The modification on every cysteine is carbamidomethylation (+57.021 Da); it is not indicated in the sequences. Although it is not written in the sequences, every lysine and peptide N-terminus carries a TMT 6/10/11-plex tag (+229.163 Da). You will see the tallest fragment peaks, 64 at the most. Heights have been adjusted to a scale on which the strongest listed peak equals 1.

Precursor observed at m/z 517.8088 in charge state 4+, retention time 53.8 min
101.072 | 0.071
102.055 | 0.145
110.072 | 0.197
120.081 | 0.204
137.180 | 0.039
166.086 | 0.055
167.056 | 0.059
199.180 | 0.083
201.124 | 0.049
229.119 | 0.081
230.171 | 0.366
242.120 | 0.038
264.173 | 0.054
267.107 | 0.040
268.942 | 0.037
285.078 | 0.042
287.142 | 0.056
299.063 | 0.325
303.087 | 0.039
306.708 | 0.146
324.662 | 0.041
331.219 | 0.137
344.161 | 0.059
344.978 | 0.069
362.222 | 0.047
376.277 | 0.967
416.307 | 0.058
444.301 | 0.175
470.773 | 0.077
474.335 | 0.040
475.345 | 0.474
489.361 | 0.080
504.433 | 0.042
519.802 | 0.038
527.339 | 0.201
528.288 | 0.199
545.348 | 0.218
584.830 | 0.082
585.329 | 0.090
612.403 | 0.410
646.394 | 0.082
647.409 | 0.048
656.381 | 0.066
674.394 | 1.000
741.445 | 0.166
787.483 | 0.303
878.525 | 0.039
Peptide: TLTELILDAQEHVK
Match confidence: confident
Modifications: only the fixed ones
Calculated mass: 2067.1982 Da
Explained intensity: 80%
Cleavages seen: 12 of 13
Protein match: Nucleolar transcription factor 1 (UBTF, P17480)
Species: Homo sapiens
Observed mass: 2067.206 Da
Stretches of unproven order: A9-Q10
Explained peaks:
mz,ion
101.072,imm. Q
102.055,imm. E
110.072,imm. H
201.124,int LD-CO
229.119,int LD
230.171,intact tag
267.107,int EH
306.708,y(3)^2
331.219,b(1)
362.222,y(4)-H2O^2
376.277,y(1)
416.307,a(2)
444.301,b(2)
470.773,y(6)^2
475.345,y(2)
527.339,b(3)-H2O
528.288,y(7)^2
545.348,b(3)
584.830,y(8)^2
585.329,y(8)^2 13C
612.403,y(3)
646.394,a(4)
656.381,b(4)-H2O
674.394,b(4)
741.445,y(4)
787.483,b(5)

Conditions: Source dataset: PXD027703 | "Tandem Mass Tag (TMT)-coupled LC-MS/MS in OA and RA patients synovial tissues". In terms of species, the sample is from Homo sapiens. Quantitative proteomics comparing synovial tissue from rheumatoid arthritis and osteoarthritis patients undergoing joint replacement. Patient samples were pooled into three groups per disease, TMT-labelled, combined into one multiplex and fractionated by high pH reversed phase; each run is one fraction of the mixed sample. The sample: run type: fraction series; material: synovial tissue; mixed groups: rheumatoid arthritis pools and osteoarthritis pools; extract: high pH reversed-phase peptide fraction. Digestion enzyme: trypsin. Fragmentation: HCD; instrument: Q Exactive.